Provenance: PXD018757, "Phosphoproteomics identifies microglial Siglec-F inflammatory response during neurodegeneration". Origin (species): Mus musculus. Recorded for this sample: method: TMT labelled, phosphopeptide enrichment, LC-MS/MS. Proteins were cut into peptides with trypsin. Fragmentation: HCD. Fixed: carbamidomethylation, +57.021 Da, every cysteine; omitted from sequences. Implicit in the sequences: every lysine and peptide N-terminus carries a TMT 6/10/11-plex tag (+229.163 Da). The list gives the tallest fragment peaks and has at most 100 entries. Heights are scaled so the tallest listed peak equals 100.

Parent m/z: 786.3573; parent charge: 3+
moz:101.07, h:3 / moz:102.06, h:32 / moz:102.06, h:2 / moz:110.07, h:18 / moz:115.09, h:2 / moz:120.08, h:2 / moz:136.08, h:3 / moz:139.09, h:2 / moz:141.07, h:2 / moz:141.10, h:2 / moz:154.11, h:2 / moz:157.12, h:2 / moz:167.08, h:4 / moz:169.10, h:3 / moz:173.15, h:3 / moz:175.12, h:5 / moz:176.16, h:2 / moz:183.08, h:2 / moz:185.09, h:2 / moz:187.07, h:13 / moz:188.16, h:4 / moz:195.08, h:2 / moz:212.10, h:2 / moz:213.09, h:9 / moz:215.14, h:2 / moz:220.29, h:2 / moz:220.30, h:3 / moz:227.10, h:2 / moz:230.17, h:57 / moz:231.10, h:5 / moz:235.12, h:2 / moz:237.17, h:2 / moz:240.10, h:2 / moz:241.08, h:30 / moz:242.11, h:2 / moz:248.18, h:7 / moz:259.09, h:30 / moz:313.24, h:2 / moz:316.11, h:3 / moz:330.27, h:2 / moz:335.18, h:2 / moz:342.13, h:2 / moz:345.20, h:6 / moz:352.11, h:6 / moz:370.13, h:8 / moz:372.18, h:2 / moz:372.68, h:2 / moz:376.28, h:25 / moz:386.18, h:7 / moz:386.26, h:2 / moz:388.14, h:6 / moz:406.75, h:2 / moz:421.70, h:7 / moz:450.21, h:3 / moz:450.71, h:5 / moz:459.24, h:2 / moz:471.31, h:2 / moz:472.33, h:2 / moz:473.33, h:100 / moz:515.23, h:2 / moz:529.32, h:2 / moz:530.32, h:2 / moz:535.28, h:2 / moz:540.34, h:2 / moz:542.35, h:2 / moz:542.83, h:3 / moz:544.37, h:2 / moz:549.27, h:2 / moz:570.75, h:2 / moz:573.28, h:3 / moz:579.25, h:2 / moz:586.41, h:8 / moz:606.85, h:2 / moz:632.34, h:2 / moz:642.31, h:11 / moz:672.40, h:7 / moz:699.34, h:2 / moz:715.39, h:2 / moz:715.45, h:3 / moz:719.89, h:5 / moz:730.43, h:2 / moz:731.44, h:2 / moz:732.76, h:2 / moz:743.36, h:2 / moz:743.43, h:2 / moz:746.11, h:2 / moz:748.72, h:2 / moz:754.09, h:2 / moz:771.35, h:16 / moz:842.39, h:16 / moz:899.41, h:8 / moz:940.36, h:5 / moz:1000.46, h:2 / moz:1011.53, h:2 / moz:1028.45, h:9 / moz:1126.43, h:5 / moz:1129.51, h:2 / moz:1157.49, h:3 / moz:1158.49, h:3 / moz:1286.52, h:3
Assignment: DNGGS[+79.9663]EAGEEEEEELPK
Reliability: 99%
Mass error: +5.9 ppm | Share of listed intensity explained: 53% | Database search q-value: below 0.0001 | Protein: Radial spoke head protein 4 homolog A (Rsph4a, Q8BYM7) | Location: 391-407 | Observed mass: 2356.050 Da
Ion assignments: immonium E (102.06), cleaved tag (230.17), y2(2+) (237.17), int GEE (316.11), b1 (345.20), int EEE-H2O (370.13), int EEL (372.18), y1 (376.28), int EEE (388.14), b2 (459.24), y2 (473.33), b4 (573.28), y3 (586.41), b5-H3PO4 (642.31), y4 (715.45), b6-H3PO4 (771.35), b7-H3PO4 (842.39), b8-H3PO4 (899.41), b7 (940.36), b9-H3PO4 (1028.45), b9 (1126.43), b10-H3PO4 (1157.49), b10-H3PO4 M+1 (1158.49)